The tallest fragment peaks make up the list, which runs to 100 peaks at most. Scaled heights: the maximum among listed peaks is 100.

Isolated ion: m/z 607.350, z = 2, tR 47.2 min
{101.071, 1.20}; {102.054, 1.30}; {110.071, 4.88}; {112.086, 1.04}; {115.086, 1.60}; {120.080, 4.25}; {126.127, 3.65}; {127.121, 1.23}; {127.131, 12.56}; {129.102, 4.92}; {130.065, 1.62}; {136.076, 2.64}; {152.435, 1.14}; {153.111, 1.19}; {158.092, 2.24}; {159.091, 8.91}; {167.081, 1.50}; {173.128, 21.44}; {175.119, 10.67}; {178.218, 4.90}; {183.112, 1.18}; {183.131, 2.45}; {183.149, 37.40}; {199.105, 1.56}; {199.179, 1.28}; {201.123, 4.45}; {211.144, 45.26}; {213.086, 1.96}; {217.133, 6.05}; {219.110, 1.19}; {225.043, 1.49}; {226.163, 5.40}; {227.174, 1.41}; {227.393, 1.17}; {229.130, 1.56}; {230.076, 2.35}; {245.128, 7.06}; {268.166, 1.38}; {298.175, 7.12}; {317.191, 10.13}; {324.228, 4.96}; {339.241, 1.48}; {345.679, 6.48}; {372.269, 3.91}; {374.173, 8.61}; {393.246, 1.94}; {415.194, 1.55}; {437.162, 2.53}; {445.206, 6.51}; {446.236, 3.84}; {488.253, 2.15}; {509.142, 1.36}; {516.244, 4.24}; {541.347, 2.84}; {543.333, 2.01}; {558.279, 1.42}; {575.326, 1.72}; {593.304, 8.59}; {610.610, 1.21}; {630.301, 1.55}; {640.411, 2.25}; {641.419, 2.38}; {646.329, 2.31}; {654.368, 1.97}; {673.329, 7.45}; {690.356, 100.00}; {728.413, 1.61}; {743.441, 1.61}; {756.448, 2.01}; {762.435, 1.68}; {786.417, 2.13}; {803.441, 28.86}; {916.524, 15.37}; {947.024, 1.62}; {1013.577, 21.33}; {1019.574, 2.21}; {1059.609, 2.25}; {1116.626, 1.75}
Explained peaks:
175.12 → y1 +R
317.19 → y3 +AA
446.24 → y4 +E
593.30 → y5 +F
690.36 → y6 +P
345.68 → y6++
803.44 → y7 +L
916.52 → y8 +L
1013.58 → y9 +P
201.12 → b2 +SL
298.18 → b3 +P
158.09 → y1-NH3
229.13 → y2-NH3
673.33 → y6-NH3
786.42 → y7-NH3
183.11 → b2-H2O
393.25 → b4-H2O
173.13 → a2
183.15 → int LP-CO
199.18 → int LL-CO
211.14 → int LP
217.13 → int PF-CO
227.17 → int LL
245.13 → int PF
324.23 → int LPL
374.17 → int PFE
445.21 → int PFEA
516.24 → int PFEAA
102.05 → imm. E
112.09 → imm. R-NH3
120.08 → imm. F
Candidate sequences:
1. SLPLLPFEAAR, probability 0.99
Molecular formula: C57H92N14O15
Calculated monoisotopic mass: 1212.6867 Da
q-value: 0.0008
Source protein: Small ribosomal subunit protein uS4 (rpsD, A0AA45L3N2)
Protein positions: 144-154
Protein's organism: Actinosynnema pretiosum
Measured neutral mass: 1212.685 Da

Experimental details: Species: Actinosynnema pretiosum. Digestion of the proteins employed trypsin. MS instrument: Orbitrap Fusion Lumos | fragmentation: HCD.